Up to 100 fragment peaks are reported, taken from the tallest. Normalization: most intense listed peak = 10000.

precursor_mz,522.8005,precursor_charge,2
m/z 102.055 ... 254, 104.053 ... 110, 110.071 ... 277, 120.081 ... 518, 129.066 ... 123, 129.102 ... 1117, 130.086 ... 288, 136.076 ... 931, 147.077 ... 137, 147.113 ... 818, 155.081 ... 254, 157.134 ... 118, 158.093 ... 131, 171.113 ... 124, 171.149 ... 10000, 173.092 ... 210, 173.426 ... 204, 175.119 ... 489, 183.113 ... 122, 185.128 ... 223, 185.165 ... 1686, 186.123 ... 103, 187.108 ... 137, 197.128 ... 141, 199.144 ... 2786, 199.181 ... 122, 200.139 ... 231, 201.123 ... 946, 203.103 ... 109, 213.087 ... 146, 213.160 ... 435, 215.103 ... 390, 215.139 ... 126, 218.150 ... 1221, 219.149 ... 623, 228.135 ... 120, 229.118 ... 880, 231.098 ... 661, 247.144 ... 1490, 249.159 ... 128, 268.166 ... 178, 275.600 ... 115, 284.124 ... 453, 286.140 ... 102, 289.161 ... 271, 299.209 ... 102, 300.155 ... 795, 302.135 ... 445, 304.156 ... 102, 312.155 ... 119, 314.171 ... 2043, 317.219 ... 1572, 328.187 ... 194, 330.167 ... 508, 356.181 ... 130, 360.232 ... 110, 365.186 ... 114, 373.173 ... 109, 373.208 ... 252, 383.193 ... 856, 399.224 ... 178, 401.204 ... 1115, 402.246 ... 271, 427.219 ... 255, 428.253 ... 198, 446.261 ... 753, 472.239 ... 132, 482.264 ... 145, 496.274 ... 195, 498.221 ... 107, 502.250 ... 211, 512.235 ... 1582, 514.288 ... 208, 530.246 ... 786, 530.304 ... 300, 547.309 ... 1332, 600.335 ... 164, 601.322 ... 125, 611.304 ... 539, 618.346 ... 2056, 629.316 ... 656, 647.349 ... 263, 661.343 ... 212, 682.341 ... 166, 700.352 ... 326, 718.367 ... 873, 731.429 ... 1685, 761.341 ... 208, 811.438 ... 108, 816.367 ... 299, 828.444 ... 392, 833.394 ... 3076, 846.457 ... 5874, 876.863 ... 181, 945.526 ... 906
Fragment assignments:
  102.055 E immonium
  129.102 y1-H2O
  130.086 y1-NH3
  147.113 y1
  155.081 int(AT-H2O)
  157.134 int(LA-CO)
  171.113 int(VA)
  171.149 a2
  173.092 int(AT)
  185.128 int(LA)
  187.108 int(VD-CO)
  199.144 b2
  200.139 y2-H2O
  201.123 y2-NH3
  203.103 int(TE-CO)
  213.087 int(TE-H2O)
  215.103 int(VD)
  218.150 y2
  229.118 int(DL)
  231.098 int(TE)
  284.124 int(ATE-H2O)
  299.209 y3-H2O
  300.155 int(DLA)
  302.135 int(ATE)
  312.155 int(TEV-H2O)
  314.171 b3
  317.219 y3
  328.187 int(VDL)
  330.167 int(TEV)
  399.224 int(VDLA)
  401.204 int(DLAT)
  428.253 y4-H2O
  446.261 y4
  514.288 parent-NH3^2+
  547.309 y5
  600.335 y6-H2O
  601.322 y6-NH3
  618.346 y6
  731.429 y7
  828.444 y8-H2O
  846.457 y8
  945.526 y9
Ranked matches:
  VVDLATEVAK [very high]
Mods: none; Monoisotopic mass: 1043.5863 Da; Precursor mass error: +0.2 ppm; Intensity explained: 66%; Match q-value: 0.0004; Precursor neutral mass: 1043.586 Da; Order not fixed by the main ion series: none

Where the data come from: Protease: trypsin. MS instrument: Orbitrap Fusion | fragmentation: HCD.